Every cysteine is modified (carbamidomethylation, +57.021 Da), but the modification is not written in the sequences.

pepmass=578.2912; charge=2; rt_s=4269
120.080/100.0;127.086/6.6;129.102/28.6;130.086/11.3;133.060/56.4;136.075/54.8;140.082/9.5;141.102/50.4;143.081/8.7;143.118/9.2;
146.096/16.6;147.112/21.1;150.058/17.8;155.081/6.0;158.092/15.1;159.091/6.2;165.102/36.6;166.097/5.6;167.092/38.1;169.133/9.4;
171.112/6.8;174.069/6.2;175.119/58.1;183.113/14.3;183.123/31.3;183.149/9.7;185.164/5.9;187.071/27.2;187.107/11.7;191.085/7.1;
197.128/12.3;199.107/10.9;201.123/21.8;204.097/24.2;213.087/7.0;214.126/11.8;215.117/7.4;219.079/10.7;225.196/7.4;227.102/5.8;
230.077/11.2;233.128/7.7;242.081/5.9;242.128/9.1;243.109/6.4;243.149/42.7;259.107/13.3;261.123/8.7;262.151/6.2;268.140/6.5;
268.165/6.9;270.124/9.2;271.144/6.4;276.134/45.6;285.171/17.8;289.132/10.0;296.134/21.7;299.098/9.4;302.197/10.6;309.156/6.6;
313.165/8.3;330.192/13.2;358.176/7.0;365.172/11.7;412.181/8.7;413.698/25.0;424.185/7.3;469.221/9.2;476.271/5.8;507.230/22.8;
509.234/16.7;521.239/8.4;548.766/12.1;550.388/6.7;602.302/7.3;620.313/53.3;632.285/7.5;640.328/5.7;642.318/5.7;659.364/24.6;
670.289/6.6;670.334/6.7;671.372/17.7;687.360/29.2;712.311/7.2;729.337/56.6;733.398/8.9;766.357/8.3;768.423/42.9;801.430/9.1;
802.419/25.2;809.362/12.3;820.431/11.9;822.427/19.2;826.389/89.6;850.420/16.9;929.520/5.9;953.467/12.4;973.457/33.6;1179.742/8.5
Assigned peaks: y1 = 175.119 | y3 = 469.221 | y4 = 632.285 | y5 = 729.337 | y5²⁺ = 365.172 | y6 = 826.389 | y6²⁺ = 413.698 | y7 = 973.457 | b1 = 183.123 | b2 = 330.192 | b5 = 687.360 | b6 = 850.420 | y1-NH3 = 158.092 | y2-NH3 = 289.132 | y5-NH3 = 712.311 | y6-NH3 = 809.362 | b2-NH3 = 313.165 | b5-NH3 = 670.334 | a2 = 302.197 | a5 = 659.364 | a6 = 822.427 | internal PPY = 358.176 | internal PYY = 424.185 | internal PPYY = 521.239 | imm(F) = 120.080 | imm(Y) = 136.075
Peptide matches:
#1 (+26)-RFPPYYMR (probable, 90%)
Modifications: an acetaldehyde adduct on the N-terminus | Monoisotopic mass: 1154.5695 Da | Mass error: -1.4 ppm | Explained intensity: 38% | Bond coverage: 7 of 7 | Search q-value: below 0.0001 | Order taken from the database: none

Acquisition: The sample comes from Homo sapiens. Experimental condition: strain: OCI-AML5; material: cells. The protease used was trypsin. Note that the data were acquired on Q Exactive HF with HCD fragmentation.